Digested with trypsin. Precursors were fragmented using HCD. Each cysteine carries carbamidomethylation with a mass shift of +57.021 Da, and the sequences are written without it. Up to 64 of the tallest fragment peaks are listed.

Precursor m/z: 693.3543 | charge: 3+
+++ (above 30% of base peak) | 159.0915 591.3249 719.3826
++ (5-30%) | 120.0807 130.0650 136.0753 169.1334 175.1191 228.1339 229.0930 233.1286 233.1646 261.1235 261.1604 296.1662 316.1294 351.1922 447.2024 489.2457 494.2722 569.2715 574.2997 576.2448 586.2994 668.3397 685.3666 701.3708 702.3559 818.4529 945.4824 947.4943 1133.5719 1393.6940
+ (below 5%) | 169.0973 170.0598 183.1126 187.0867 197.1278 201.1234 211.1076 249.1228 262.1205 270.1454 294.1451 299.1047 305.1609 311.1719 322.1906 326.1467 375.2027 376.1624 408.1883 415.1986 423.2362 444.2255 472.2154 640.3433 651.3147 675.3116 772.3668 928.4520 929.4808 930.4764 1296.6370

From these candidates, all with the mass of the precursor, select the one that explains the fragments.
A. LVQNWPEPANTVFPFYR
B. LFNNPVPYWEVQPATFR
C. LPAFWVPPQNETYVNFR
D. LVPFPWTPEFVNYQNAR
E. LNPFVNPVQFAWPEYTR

B, namely LFNNPVPYWEVQPATFR.

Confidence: high, 99%
Fragment ions: 120.08 [Imm-F], 136.08 [Imm-Y], 159.09 [Imm-W], 169.10 [int(PA)], 169.13 [int(PV-CO)], 175.12 [y1], 197.13 [int(PV)], 228.13 [int(VQ)], 229.09 [int(NN)], 233.13 [int(PY-CO)], 233.16 [a2], 249.12 [int(TF)], 261.12 [int(PY)], 261.16 [b2], 262.12 [int(FN)], 270.15 [int(PAT)], 296.17 [y5^2], 305.16 [y2-NH3], 311.17 [int(NPV)], 316.13 [int(WE)], 322.19 [y2], 326.15 [int(NNP)], 351.19 [y6-H2O^2], 375.20 [b3], 376.16 [int(FNN)], 415.20 [int(WEV)], 423.24 [y3], 447.20 [int(PYW)], 472.22 [b4-NH3], 489.25 [b4], 494.27 [y4], 569.27 [b5-NH3], 574.30 [y5-NH3], 576.24 [int(PYWE)], 586.30 [b5], 591.32 [y5], 668.34 [b6-NH3], 675.31 [int(PYWEV)], 685.37 [b6], 701.37 [y6-H2O], 702.36 [y6-NH3], 719.38 [y6], 772.37 [int(PVPYWE)], 818.45 [y7], 928.45 [b8-NH3], 929.48 [y8-H2O], 930.48 [y8-NH3], 945.48 [b8], 947.49 [y8], 1133.57 [y9], 1296.64 [y10], 1393.69 [y11]